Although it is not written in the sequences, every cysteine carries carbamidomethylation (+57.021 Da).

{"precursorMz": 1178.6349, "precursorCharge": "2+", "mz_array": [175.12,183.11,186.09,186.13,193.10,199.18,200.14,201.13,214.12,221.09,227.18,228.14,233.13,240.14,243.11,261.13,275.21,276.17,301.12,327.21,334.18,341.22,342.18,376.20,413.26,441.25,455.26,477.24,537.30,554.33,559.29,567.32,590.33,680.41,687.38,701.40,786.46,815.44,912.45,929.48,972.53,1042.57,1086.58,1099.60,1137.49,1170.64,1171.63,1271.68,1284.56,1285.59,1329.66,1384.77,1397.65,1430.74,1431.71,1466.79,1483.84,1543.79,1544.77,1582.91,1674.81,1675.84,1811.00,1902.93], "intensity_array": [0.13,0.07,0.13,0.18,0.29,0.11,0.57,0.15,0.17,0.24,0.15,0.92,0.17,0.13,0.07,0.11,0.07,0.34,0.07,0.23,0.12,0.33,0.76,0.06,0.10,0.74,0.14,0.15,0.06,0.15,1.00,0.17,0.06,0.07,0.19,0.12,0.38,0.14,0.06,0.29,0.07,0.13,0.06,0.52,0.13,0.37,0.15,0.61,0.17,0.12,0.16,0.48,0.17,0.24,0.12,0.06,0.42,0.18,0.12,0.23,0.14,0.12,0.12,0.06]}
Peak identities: {"y1 +R": 175.12, "y3 +NS": 376.20, "y4 +T": 477.24, "y5 +L": 590.33, "y7 +PV": 786.46, "y8 +W": 972.53, "y9 +N": 1086.58, "y11 +NE": 1329.66, "y12 +T": 1430.74, "y13 +L": 1543.79, "y14 +M": 1674.81, "y16 +N[Deamidated]L": 1902.93, "b2 +IL": 227.18, "b3 +N": 341.22, "b12": 1384.77, "a2": 199.18, "y13+i": 1544.77, "y14+i": 1675.84}
Leading candidate: ILNIN[Deamidated]LMLTNENWPVLTNSR
Estimated probability: 90%
Alternatives: ILNINLMLTNENWPVLTNSR picked at isotope +1 10%
Deamidation and a 13C precursor both add about 1 Da.
Modified residues: deamidation on N5; Molecular formula: C104H170N28O32S; Theoretical neutral mass: 2355.2257 Da; Error: +12.5 ppm; Share of listed intensity explained: 21%; Bond coverage: 14 of 19; Observed mass: 2355.255 Da

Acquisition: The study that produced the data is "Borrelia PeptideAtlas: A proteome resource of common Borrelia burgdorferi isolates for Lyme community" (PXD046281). Species: Borreliella burgdorferi. Recorded for this sample: strain: B31; time: stationary phase; method: Q Exactive.